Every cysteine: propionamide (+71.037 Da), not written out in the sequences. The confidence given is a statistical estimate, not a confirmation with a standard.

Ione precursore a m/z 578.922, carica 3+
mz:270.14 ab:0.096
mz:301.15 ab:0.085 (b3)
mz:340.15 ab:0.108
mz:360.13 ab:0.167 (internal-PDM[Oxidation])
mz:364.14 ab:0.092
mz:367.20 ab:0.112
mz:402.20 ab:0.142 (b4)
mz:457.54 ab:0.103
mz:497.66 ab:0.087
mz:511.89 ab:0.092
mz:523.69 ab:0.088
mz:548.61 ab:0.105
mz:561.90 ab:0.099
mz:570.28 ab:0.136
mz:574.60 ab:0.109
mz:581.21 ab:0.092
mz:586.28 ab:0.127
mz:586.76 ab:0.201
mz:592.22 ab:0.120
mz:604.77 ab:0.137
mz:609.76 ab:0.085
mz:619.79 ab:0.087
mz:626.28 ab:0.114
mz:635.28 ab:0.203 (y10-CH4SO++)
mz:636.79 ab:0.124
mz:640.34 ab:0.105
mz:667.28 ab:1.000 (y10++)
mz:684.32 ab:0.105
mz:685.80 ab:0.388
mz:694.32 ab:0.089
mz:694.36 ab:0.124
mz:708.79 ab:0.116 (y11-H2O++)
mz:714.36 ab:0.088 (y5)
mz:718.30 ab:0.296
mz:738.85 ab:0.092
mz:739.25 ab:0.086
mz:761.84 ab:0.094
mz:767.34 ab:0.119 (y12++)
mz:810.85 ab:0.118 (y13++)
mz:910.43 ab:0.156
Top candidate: NSVTPDM[Oxidation]MEEM[Oxidation]YKK, low, 45%; NSVTPDMM[Oxidation]EEM[Oxidation]YKK, low, 40%
From protein: Large ribosomal subunit protein uL18 (RPL5, P46777); Location: 229-242; Species: Homo sapiens; Measured neutral mass: 1733.744 Da

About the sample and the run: Derived from Homo sapiens. Recorded for this sample: material: cerebral cortex; clinical group: Alzheimer disease; extract: sarkosyl-insoluble fraction. The peptides come from proteins digested with trypsin. The data come from timsTOF Pro.